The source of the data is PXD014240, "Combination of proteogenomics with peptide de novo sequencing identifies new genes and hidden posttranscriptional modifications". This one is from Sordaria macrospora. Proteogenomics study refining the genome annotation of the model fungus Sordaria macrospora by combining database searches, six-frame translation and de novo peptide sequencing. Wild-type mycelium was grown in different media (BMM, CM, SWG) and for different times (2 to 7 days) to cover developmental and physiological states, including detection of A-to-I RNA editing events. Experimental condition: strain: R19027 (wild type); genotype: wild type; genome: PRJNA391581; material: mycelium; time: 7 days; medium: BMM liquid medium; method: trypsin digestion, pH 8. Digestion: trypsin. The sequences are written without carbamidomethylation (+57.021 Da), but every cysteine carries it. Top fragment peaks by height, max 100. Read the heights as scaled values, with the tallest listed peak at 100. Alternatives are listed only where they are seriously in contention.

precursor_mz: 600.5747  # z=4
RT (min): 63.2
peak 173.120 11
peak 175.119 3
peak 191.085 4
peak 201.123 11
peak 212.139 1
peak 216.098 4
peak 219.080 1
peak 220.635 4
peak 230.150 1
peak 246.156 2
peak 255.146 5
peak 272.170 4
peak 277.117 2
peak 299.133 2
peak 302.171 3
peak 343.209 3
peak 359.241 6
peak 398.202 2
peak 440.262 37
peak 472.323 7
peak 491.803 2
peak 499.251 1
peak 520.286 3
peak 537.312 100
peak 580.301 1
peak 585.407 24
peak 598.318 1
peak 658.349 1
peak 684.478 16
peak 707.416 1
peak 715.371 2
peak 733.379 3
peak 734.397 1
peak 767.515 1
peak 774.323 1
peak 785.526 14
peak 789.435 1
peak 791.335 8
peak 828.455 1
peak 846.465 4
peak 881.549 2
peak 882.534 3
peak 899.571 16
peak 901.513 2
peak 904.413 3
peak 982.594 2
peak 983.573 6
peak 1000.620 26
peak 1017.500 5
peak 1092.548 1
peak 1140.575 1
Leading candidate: SMTKDNNLLGKFELTGIPPAPR
Certainty: very likely
Other contenders: none in contention
Formula: C106H175N29O32S; Precursor error: +0.8 ppm; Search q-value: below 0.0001; From protein: Endoplasmic reticulum chaperone BiP (SMACR_06157, A0A8S8ZYZ2); Location: 481-502; Neutral mass: 2398.270 Da
Explained peaks: 537.312 (y5), 440.262 (y4), 791.335 (b7), 1017.500 (b9), 255.146 (y2-17), 220.635 (y4^2), 216.098 (b4-17^2), 272.170 (y2), 191.085 (a2), 175.119 (y1), 520.286 (y5-17), 904.413 (b8), 343.209 (y3), 277.117 (internal FE), 230.150 (internal TK), 219.080 (b2), 707.416 (y7), 212.139 (internal TK-18)
Further peaks fit a co-eluting peptide: SLTNTVLILAR (2+), giving 201.123 (b2), 246.156 (y2), 302.171 (b3), 359.241 (y3), 472.323 (y4), 585.407 (y5), 684.478 (y6), 785.526 (y7), 899.571 (y8), 1000.620 (y9)